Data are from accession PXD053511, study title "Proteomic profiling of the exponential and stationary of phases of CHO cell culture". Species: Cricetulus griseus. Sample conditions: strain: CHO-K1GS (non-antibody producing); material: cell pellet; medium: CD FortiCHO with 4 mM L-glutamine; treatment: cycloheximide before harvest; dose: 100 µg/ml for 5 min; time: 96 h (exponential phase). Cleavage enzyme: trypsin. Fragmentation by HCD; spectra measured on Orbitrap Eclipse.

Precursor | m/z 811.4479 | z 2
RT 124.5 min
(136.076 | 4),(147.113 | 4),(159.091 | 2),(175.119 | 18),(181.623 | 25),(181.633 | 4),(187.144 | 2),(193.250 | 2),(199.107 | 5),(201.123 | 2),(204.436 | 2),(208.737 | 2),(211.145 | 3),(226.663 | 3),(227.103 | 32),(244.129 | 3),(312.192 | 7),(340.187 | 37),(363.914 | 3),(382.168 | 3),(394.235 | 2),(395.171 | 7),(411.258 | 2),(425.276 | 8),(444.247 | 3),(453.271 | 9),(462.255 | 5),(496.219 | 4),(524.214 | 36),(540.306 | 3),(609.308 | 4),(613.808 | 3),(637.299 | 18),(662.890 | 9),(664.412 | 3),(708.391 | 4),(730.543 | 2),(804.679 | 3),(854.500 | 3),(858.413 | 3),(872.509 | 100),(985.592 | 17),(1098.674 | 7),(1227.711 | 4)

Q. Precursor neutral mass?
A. It comes to 1620.881 Da, via (m/z − 1.00728) × 2.

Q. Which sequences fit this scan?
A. [Gln->pyro-Glu]-QWPELIPTLVESVK
Confidence: 99%

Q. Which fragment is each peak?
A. 872.509 [y8] | 340.187 [PEL internal] | 524.214 [b4] | 227.103 [PE internal] | 637.299 [b5] | 985.592 [y9] | 453.271 [PELI internal] | 662.890 [y12²⁺] | 425.276 [LIPT internal] | 395.171 [b3] | 312.192 [IPT internal] | 1098.674 [y10] | 199.107 [PT internal] | 462.255 [y4] | 1227.711 [y11] | 496.219 [a4] | 147.113 [y1] | 854.500 [y8-H2O] | 444.247 [y4-H2O] | 540.306 [PTLVE internal] | 211.145 [IP internal] | 411.258 [PTLV internal] | 159.091 [W immonium]

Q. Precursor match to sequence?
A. A theoretical m/z of 811.4454 puts the error at +3.0 ppm.

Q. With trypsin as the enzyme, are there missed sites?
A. Missed cleavages: none.

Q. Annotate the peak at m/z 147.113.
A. That's y1 at m/z 147.113, in other words the last residue (K), charge 1+.